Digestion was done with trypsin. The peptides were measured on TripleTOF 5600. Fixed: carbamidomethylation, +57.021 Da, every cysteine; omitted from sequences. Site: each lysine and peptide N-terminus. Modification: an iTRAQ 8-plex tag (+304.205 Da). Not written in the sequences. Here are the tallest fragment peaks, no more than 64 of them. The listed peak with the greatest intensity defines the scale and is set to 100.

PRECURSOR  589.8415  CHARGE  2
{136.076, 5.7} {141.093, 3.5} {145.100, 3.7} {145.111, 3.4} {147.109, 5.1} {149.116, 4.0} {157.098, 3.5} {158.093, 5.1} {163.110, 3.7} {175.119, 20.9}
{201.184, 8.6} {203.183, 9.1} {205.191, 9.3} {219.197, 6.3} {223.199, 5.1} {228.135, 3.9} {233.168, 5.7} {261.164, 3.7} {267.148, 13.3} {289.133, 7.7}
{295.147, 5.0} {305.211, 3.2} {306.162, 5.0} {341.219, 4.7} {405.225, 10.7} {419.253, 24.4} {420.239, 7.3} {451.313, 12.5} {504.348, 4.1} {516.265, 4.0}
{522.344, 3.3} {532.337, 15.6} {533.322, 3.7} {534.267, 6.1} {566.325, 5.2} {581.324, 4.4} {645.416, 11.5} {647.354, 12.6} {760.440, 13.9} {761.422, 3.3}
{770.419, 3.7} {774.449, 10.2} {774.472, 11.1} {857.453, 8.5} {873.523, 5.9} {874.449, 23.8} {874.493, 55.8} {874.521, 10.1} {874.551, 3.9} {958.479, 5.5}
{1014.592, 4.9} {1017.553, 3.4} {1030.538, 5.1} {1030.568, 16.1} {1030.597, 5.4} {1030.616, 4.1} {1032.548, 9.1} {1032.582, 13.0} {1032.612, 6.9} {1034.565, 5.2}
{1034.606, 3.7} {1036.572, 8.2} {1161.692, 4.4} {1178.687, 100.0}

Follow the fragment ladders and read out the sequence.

In neutral form, the 2+ precursor at m/z 589.8415 has a mass of 1177.668 Da.

y ladder (C-terminus first), start = water + proton (19.018):
y1 175.119: +156.101 = R
y2 306.162: +131.043 = M
y3 405.225: +99.063 = V
y4 534.267: +129.042 = E
y5 647.354: +113.087 = L/I
y6 760.440: +113.086 = L/I
Whole peptide (MH+) minus the last y ion: 418.24 = N with the terminal +304.21

b series, reading in from the N-terminus, initial value a proton (1.007):
b1 419.253: +418.246 = N with the terminal +304.21
b2 532.337: +113.084 = L/I
b3 645.416: +113.079 = L/I
b4 774.472: +129.056 = E
b5 873.523: +99.051 = V
End of the b ladder to MH+ - H2O: 287.14 = a gap consistent with M + R, or T + W

NLIEVMR matches; calculated mass 1177.680 Da. Note that the steps do not separate L from I.

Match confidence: 0.99
Annotation:
158.093  y1-NH3
175.119  y1
289.133  y2-NH3
305.211  intact tag
306.162  y2
405.225  y3
419.253  b1
504.348  a2
516.265  y4-H2O
532.337  b2
534.267  y4
581.324  p-NH3^2
645.416  b3
647.354  y5
760.440  y6
774.472  b4
873.523  b5
1178.687  p